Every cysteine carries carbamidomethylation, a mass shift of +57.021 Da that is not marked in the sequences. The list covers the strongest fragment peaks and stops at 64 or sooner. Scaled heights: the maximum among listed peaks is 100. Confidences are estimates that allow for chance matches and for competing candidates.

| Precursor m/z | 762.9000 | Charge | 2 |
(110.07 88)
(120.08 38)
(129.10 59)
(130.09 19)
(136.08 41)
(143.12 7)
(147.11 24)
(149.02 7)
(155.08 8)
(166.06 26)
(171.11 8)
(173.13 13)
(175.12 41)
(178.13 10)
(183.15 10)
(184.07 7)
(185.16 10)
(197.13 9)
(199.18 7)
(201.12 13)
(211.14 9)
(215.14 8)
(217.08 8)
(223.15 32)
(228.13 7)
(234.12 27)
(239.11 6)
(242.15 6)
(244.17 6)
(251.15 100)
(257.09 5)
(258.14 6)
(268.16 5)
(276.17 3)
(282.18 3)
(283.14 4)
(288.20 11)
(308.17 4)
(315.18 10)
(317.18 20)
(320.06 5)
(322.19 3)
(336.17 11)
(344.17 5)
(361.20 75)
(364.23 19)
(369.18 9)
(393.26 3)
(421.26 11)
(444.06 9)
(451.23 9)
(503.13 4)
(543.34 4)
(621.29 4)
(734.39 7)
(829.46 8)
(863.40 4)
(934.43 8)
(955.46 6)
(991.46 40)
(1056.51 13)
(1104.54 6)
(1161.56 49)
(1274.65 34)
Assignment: LHIGIGAVSSGGDWR - 0.99
PTMs: none | Theoretical neutral mass: 1523.7845 Da | Precursor mass error: +0.6 ppm | Matched intensity: 52% | Bonds covered: 8 of 14 | Neutral mass: 1523.785 Da
Assignments: [(175.12, "y1"), (361.20, "y2"), (863.40, "y8"), (934.43, "y9"), (991.46, "y10"), (1104.54, "y11"), (1161.56, "y12"), (1274.65, "y13"), (251.15, "b2"), (364.23, "b3"), (421.26, "b4"), (344.17, "y2-17"), (223.15, "a2"), (393.26, "a4"), (143.12, "internal IG-28"), (171.11, "internal IG"), (228.13, "internal GIG"), (242.15, "internal IGA"), (258.14, "internal AVS"), (308.17, "internal HIG"), (110.07, "immonium H")]

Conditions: Species: Schistosoma mansoni. Conditions of this sample: material: male head; time: adult, 45 days after mouse infection; sex: male. Digestion of the proteins employed trypsin.